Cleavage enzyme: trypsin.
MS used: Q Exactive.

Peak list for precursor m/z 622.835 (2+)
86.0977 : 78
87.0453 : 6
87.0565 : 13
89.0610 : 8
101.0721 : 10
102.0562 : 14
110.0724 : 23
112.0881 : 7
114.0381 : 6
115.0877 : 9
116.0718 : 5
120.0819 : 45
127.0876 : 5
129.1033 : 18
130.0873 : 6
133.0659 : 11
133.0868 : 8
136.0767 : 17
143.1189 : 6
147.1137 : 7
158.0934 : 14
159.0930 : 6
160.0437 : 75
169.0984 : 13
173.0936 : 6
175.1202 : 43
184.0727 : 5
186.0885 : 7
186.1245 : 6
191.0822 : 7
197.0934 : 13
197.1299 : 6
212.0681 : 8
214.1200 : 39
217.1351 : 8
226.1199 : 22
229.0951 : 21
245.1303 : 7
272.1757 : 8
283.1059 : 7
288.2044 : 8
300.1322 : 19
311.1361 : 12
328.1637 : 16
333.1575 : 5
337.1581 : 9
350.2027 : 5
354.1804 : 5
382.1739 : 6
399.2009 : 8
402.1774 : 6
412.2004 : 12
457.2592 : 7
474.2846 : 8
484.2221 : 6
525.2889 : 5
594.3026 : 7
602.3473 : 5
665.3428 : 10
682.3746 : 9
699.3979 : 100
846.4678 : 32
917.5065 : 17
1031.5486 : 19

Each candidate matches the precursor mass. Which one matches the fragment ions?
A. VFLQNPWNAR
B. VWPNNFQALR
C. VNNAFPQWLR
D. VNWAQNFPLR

The answer is VNNAFPQWLR, option C. Matched b and y ions: 1 for A, 2 for B, 12 for C and 4 for D.

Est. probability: 0.99
Annotation:
m/z 175.12: y1
m/z 288.20: y2
m/z 474.28: y3
m/z 602.35: y4
m/z 699.40: y5
m/z 350.20: y5++
m/z 846.47: y6
m/z 917.51: y7
m/z 1031.55: y8
m/z 214.12: b2
m/z 328.16: b3
m/z 399.20: b4
m/z 158.09: y1-NH3
m/z 457.26: y3-NH3
m/z 682.37: y5-NH3
m/z 197.09: b2-NH3
m/z 311.14: b3-NH3
m/z 382.17: b4-NH3
m/z 186.12: a2
m/z 186.09: int NA
m/z 217.14: int FP-CO
m/z 226.12: int PQ
m/z 229.10: int NN
m/z 245.13: int FP
m/z 300.13: int NNA
m/z 333.16: int NAF
m/z 412.20: int PQW
m/z 525.29: int PQWL
m/z 86.10: L/I immonium
m/z 87.06: N immonium
m/z 101.07: Q immonium
m/z 112.09: R-NH3 immonium
m/z 120.08: F immonium
m/z 159.09: W immonium